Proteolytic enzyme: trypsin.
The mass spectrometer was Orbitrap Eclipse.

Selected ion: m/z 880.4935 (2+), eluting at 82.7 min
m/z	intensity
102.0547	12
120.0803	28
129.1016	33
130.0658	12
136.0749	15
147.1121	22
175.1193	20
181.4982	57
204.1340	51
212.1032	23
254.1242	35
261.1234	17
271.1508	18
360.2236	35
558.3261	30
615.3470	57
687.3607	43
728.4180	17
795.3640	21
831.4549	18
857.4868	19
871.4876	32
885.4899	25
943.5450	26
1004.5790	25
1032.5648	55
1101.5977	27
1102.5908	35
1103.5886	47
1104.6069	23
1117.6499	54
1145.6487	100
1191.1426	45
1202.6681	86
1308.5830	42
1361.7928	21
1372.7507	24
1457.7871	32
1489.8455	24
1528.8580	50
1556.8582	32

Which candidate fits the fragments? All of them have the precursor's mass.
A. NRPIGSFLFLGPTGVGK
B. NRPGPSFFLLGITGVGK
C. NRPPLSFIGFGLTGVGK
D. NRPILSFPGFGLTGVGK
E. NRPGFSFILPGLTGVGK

Answer: A
Matching the b and y ions to the spectrum gives 14 for A, 7 for B, 7 for C, 7 for D and 9 for E.

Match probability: 0.99
Peak identities: {"120.0803": "imm(F)", "129.1016": "y1-H2O", "147.1121": "y1", "204.1340": "y2", "254.1242": "b2-NH3", "271.1508": "b2", "360.2236": "y4", "558.3261": "y6", "615.3470": "y7", "728.4180": "y8", "857.4868": "y9-H2O", "871.4876": "p-H2O^2", "885.4899": "b8", "1032.5648": "b9", "1117.6499": "y11-H2O", "1145.6487": "b10", "1202.6681": "b11", "1457.7871": "b14", "1489.8455": "y15", "1528.8580": "a15", "1556.8582": "b15"}